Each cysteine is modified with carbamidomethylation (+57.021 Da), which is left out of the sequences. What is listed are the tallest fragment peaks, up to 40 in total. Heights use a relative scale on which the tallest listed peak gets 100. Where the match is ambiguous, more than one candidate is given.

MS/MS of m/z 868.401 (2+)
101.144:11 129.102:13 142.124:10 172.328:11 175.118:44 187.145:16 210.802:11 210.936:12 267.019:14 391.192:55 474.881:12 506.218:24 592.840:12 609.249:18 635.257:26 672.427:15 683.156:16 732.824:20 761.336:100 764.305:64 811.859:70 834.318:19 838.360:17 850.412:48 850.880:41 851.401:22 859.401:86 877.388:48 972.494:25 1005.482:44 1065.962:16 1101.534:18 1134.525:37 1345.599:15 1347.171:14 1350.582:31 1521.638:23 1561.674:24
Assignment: LTGNSEEKIEEDTDR
Certainty: very high
Also possible: nothing close
Explained intensity: 70%; Bond coverage: 12 of 14; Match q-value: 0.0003; Neutral mass: 1734.787 Da
Peak labels:
761.336	y13(2+)
859.401	b8
811.859	y14(2+)
764.305	y6
391.192	y3
877.388	y7
1005.482	y8
175.118	y1
1134.525	y9
1350.582	y11
635.257	y5
972.494	b9
506.218	y4
1561.674	b14
1521.638	y13
732.824	y12(2+)
1101.534	b10
187.145	a2
1345.599	b12

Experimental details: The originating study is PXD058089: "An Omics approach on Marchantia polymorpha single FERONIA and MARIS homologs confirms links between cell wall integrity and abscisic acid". Sample: Marchantia polymorpha. Recorded for this sample: run type: fraction series; material: thallus with rhizoids; pooled conditions: Tak-1, Tak-2, Mpfer-1, Mpmri-1; extract: strong cation exchange fractionation; fraction: SCX fraction 5. Protease: trypsin. The peptide ions were fragmented by HCD; the mass spectrometer was Q Exactive Plus.